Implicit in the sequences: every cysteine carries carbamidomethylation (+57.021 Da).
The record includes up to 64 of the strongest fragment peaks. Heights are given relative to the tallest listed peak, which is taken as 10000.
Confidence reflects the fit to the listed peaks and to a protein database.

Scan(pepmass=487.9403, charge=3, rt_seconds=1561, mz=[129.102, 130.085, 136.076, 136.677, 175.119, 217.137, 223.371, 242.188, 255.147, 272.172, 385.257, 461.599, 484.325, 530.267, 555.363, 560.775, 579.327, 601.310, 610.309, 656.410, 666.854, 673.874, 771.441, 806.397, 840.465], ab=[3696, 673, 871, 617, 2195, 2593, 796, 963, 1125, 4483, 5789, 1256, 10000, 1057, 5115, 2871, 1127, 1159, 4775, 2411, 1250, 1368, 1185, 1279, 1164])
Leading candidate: IKFSQSDTAVIPR (firm, 98%)
Mods: none | Elemental formula: C65H108N18O20 | Calculated mass: 1460.7987 Da | Residues whose order the peaks leave open: I1-K2, F3-S6
Peak labels: 175.119 (y1+), 242.188 (b2+), 255.147 (y2-NH3+), 272.172 (y2+), 385.257 (y3+), 484.325 (y4+), 555.363 (y5+), 656.410 (y6+), 771.441 (y7+), 840.465 (y8-H2O+)

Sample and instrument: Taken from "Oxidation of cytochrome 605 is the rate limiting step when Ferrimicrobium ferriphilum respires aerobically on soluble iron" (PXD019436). Sample from Ferrimicrobium acidiphilum DSM 19497. Experimental condition: strain: DSM 19497; material: cells. Digest: trypsin. Spectra were acquired by HCD fragmentation; the instrument was Orbitrap Fusion.